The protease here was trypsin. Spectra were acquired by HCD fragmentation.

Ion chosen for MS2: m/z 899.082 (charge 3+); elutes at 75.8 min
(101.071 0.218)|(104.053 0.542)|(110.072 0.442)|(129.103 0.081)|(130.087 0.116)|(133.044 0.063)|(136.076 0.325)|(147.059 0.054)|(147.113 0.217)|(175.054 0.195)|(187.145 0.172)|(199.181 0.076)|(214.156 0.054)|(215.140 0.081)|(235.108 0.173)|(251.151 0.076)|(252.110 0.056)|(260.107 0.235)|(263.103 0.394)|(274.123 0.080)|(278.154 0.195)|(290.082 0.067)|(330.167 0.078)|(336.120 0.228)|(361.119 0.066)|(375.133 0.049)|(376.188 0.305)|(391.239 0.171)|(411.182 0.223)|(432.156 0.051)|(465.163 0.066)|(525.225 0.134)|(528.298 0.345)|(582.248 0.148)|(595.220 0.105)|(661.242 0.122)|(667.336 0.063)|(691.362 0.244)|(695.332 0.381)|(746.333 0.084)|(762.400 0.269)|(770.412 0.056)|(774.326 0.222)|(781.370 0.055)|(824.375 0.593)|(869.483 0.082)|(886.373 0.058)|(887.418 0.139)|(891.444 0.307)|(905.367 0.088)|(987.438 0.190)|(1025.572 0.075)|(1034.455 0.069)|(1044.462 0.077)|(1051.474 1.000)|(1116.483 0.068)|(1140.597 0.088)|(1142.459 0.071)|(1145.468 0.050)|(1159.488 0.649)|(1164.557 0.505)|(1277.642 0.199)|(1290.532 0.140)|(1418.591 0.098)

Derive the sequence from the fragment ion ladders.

The precursor has m/z 899.082 and charge 3+, which gives a neutral mass of 2694.224 Da.

Starting from water plus a proton (19.018), the y series reads from the C-terminus:
y1 147.113: +128.095 = K
y2 278.154: +131.041 = M
y3 391.239: +113.085 = L/I
y4 528.298: +137.059 = H
y5 691.362: +163.064 = Y
y6 762.400: +71.038 = A
y7 891.444: +129.044 = E
y8 1051.474: +160.030 = C(+57.02)
y9 1164.557: +113.083 = L/I
y10 1277.642: +113.085 = L/I
Subtract the last y ion from the whole peptide (MH+): 1417.59 = a gap of unknown composition

b series, read from the N-terminus, beginning at a proton (1.007):
b? 175.054: +174.047 = possibly S + S
b? 274.123: +99.069 = V
b? 411.182: +137.059 = H
b? 525.225: +114.043 = N
b? 582.248: +57.023 = G
b? 695.332: +113.084 = L/I
b? 824.375: +129.043 = E
b? 987.438: +163.063 = Y
b? 1044.462: +57.024 = G
b? 1159.488: +115.026 = D
b? 1290.532: +131.044 = M
b? 1418.591: +128.059 = Q

From these steps alone: (174.047 Da)VHNGLEYGDMQLLC[+57.0215]EAYHLMK. Each L may be isoleucine.

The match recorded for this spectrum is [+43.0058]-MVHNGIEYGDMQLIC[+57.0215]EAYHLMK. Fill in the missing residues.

174.047: [+43.0058]-M, 174.046 by calculation
Whole peptide: calculated 2694.206 Da, measured 2694.224.

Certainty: 90%
Fragment matches: 147.113 y1 | 278.154 y2 | 391.239 y3 | 528.298 y4 | 691.362 y5 | 762.400 y6 | 891.444 y7 | 1051.474 y8 | 1164.557 y9 | 1277.642 y10 | 175.054 b1 | 274.123 b2 | 411.182 b3 | 525.225 b4 | 582.248 b5 | 695.332 b6 | 824.375 b7 | 987.438 b8 | 1044.462 b9 | 1159.488 b10 | 1290.532 b11 | 1418.591 b12 | 129.103 y1-H2O | 130.087 y1-NH3 | 1034.455 y8-NH3 | 1142.459 b10-NH3 | 147.059 a1 | 667.336 a6 | 235.108 int. AY | 251.151 int. HL | 252.110 int. HN | 260.107 int. MQ | 290.082 int. C[+57.0215]E | 336.120 int. YGD | 361.119 int. C[+57.0215]EA | 375.133 int. DMQ | 432.156 int. GDMQ | 465.163 int. EYGD | 101.071 immonium Q | 104.053 immonium M | 110.072 immonium H | 133.044 immonium C(cam) | 136.076 immonium Y